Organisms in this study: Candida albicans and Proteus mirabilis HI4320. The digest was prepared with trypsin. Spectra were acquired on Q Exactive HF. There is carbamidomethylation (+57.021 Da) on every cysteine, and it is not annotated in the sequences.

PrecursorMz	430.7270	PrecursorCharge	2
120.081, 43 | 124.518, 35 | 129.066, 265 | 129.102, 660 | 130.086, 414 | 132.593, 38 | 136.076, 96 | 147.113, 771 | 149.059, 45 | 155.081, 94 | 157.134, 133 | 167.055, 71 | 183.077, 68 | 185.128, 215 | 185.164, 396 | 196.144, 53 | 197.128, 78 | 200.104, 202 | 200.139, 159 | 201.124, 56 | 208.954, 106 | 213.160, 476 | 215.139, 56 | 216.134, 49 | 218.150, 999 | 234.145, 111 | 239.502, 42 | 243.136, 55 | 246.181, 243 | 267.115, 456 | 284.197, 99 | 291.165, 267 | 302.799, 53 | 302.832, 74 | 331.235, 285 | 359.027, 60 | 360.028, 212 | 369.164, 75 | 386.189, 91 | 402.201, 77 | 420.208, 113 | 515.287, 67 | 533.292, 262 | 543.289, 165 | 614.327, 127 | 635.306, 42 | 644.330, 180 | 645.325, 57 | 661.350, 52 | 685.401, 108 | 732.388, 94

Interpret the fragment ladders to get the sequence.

Precursor: m/z 430.7270; charge: 2+; neutral mass: 859.439 Da.

The y-ion series, read from the C-terminus, with a start of 19.018 (water plus a proton):
y1 147.113: +128.095 = K
y2 234.145: +87.032 = S
y3 291.165: +57.020 = G
y4 420.208: +129.043 = E
y5 533.292: +113.084 = L/I
y6 661.350: +128.058 = Q
y7 732.388: +71.038 = A
From the final y ion to the full peptide (MH+): 128.06 = perhaps Q, or A + G (order unknown)

Here is the b series, read from the N-terminus and starting from a proton (1.007):
b ion 129.066: +128.059 = perhaps Q, or A + G (order unknown)
b ion 200.104: +71.038 = A

These singly charged ions give only part of the sequence: <128.059>AQLEGSK. Leu and Ile weigh the same, so both are written L.

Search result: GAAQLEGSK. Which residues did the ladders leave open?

The gap of 128.059 is GA, calculated 128.059.
Calculated mass 859.440 Da; observed 859.439 Da.

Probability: 99%
Fragment annotation:
- y1, 147.113
- y1-H2O, 129.102
- y1-NH3, 130.086
- y3, 291.165
- b2, 129.066
- y5, 533.292
- b3, 200.104
- y6-NH3, 644.330
- y4, 420.208
- y2, 234.145
- y7, 732.388
- y4-H2O, 402.201
- y5-H2O, 515.287
- y6, 661.350
- y2-H2O, 216.134